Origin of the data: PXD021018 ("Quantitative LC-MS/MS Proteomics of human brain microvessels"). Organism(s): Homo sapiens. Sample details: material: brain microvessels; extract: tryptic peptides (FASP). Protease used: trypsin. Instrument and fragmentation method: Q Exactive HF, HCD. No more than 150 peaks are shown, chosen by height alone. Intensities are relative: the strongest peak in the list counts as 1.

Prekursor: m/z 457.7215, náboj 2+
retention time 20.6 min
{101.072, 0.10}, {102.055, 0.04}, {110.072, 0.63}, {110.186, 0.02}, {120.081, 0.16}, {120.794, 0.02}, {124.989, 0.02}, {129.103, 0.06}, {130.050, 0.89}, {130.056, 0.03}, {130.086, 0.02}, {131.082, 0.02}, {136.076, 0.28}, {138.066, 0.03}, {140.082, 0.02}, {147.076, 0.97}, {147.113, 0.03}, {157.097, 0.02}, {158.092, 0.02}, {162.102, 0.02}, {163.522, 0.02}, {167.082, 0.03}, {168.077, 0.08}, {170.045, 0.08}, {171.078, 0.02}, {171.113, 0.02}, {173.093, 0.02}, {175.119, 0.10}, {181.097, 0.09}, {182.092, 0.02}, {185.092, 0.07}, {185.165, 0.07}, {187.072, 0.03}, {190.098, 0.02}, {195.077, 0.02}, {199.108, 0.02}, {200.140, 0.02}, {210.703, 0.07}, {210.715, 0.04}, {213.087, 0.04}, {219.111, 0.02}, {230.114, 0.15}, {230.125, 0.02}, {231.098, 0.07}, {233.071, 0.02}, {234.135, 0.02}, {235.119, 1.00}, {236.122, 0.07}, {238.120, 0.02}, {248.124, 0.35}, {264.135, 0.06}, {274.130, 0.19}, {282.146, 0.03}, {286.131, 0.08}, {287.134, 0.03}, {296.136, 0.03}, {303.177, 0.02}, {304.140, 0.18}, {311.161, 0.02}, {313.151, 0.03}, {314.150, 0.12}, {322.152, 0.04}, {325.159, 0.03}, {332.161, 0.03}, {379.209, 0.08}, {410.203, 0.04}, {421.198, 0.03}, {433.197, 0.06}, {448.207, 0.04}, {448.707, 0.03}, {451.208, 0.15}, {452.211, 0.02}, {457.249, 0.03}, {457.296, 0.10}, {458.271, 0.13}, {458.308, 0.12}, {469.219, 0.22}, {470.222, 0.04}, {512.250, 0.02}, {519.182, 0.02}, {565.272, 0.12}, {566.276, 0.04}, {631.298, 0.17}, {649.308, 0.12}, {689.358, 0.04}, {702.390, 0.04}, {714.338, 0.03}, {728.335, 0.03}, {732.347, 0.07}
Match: HPSFPTTQ - 0.98
PTMs: none
Elemental formula: C41H59N11O13
Share of listed intensity explained: 64%
Cleavages seen: 5 of 7
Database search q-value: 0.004
What each peak is: immonium Q = 101.072, immonium H = 110.072, immonium F = 120.081, y1-NH3 = 130.050, y1 = 147.076, internal PS-CO = 157.097, internal PS-H2O = 167.082, internal PT-CO = 171.113, internal PT-H2O = 181.097, internal PS = 185.092, internal PT = 199.108, y2-H2O = 230.114, y2-NH3 = 231.098, b2 = 235.119, b2 isotope = 236.122, y2 = 248.124, b3-H2O = 304.140, internal PSF-H2O = 314.150, b3 = 322.152, b6-H2O++ = 325.159, internal PSF = 332.161, b4-H2O = 451.208, b4-H2O isotope = 452.211, b4 = 469.219, b4 isotope = 470.222, b6-H2O = 649.308